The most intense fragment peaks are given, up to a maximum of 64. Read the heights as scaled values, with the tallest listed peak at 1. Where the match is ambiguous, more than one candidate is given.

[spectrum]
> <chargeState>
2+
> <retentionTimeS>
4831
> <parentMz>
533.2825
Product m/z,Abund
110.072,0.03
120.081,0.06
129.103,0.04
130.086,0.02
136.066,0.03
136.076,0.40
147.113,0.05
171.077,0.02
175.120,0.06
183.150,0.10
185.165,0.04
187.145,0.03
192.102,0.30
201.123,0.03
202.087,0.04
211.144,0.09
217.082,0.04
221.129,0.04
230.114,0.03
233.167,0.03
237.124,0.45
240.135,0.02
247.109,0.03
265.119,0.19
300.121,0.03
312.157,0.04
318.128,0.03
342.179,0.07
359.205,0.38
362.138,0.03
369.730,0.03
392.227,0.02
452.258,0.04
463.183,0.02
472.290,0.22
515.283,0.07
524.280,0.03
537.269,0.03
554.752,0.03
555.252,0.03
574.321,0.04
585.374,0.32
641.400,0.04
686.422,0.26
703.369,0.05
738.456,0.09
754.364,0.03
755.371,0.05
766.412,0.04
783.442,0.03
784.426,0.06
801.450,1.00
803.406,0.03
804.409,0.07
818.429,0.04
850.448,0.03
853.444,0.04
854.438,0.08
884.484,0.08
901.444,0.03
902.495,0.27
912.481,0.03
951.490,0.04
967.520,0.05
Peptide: YTN[Deamidated]TLLPSR - 99%
Mods: deamidation on N3
Theoretical neutral mass: 1064.5502 Da
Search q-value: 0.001
Protein match: Ribosomal Protein, Small subunit (rps-15a, O17218)
Protein positions: 89-97
Taxon: Caenorhabditis elegans
Peaks accounted for:
ion	m/z
Y immonium	136.08
y1+	175.12
int(LP-CO)	183.15
int(LP)	211.14
int(TN[Deamidated])	217.08
a2+	237.12
b2-H2O+	247.11
b2+	265.12
int(TN[Deamidated]T-H2O)	300.12
int(TN[Deamidated]T)	318.13
y3-NH3+	342.18
y3+	359.21
b3-H2O+	362.14
y7-H2O++	392.23
b4-H2O+	463.18
y4+	472.29
prec-H2O++	524.28
y5+	585.37
y6+	686.42
y7-H2O+	783.44
y7-NH3+	784.43
y7+	801.45
y8-H2O+	884.48
y8+	902.50

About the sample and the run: The sample analysed here came from Caenorhabditis elegans. Recorded for this sample: material: whole body; genotype: wild type; treatment: Pseudomonas lurida MYb11; time: 12 h post L4 (young adult); medium: peptone-free medium plates. The protease here was trypsin. Fragment spectra were generated by HCD and measured on Orbitrap Fusion Lumos.